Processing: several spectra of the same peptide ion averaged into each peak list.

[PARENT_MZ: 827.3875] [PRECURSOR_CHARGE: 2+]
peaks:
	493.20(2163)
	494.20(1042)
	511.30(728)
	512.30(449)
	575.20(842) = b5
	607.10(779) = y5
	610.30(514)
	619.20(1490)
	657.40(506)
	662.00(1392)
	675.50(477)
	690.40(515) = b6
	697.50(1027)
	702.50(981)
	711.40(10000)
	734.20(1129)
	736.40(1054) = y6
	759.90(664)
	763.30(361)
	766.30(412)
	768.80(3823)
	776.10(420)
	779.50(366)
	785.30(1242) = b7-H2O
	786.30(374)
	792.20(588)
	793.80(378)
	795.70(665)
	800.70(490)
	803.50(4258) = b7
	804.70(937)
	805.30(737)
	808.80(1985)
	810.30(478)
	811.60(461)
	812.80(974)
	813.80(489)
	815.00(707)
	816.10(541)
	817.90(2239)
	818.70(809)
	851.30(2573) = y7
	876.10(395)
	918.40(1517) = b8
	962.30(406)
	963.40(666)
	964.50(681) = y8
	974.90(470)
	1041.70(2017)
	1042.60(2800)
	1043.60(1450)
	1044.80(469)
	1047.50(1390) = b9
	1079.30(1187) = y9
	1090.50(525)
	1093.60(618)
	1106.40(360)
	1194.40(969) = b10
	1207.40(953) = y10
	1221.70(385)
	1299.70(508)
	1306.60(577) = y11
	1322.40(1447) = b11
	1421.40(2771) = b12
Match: FVTVQDLDEM[Oxidation]QVDV - 0.99
Modified residues: oxidation on M10; Calculated monoisotopic mass: 1652.7604 Da; Intensity explained: 30%; Protein match: Probable proteasome subunit beta type-2 (pup1, Q09841); Residues whose order the peaks leave open: F1-T3, D13-V14

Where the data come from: The biological material was derived from Schizosaccharomyces pombe. Fragment ions were generated by CID. Fragment tolerance: 0.5 m/z.